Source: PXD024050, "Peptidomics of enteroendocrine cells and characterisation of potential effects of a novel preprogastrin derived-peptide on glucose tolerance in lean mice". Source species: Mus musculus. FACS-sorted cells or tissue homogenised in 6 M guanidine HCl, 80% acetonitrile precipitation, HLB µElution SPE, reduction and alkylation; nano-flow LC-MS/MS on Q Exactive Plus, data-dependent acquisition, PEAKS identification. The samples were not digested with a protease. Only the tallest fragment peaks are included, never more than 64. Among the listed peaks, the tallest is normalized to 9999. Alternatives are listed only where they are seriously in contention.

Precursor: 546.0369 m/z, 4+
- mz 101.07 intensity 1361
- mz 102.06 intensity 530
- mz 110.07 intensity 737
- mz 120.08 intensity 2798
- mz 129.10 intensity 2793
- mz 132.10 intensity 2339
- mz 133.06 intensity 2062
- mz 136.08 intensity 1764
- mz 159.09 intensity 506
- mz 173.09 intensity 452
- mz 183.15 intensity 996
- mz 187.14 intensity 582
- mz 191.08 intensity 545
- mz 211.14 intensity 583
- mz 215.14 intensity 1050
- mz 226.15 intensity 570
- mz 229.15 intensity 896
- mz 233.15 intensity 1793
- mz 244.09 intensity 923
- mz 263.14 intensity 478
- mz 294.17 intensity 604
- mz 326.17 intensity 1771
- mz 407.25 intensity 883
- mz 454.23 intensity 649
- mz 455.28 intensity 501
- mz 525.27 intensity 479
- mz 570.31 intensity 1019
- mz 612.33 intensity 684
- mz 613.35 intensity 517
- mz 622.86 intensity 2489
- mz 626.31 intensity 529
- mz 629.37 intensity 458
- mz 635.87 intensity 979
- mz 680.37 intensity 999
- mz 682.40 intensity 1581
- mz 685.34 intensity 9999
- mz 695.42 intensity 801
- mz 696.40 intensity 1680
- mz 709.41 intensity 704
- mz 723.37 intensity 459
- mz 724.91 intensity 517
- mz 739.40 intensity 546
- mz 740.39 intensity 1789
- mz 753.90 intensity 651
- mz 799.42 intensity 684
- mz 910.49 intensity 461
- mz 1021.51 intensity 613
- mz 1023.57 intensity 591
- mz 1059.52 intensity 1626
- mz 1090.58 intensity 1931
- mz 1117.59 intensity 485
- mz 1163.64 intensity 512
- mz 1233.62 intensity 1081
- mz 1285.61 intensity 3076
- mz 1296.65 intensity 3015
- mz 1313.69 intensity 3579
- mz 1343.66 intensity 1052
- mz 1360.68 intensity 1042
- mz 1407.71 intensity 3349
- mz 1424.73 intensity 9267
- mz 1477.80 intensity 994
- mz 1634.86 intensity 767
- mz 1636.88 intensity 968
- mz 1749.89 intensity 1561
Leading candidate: RHLYDPKLGTDQPLDQATI (confident, 99%)
Modified residues: none | Elemental formula: C96H153N27O31 | Calculated monoisotopic mass: 2180.1226 Da | Error: -1.9 ppm | Matched intensity: 50% | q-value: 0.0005 | Protein: Calponin-1 (Cnn1, Q08091) | Protein positions: 186-204 | Species: Mus musculus | Observed mass: 2180.118 Da | Stretches of unproven order: R1-H2, P6-K7, G9-Q12, P13-L14, Q16-A17
Ions assigned:
ion	m/z
y1	132.10
y2	233.15
b2	294.17
b3	407.25
b4	570.31
b5	685.34
b7	910.49
b8	1023.57
b12	1424.73
b14	1634.86
b15	1749.89
y2-H2O	215.14
y7-H2O	739.40
b10-H2O	1163.64
b12-NH3	1407.71
int(AT)	173.09
int(PL-CO)	183.15
int(PL)	211.14
int(PK)	226.15
int(DQ)	244.09
int(PLD)	326.17
int(DQPL)	454.23
int(PLDQA)	525.27
int(PKLGTD)	612.33
int(PLDQAT)	626.31
imm. Q	101.07
imm. H	110.07
imm. Y	136.08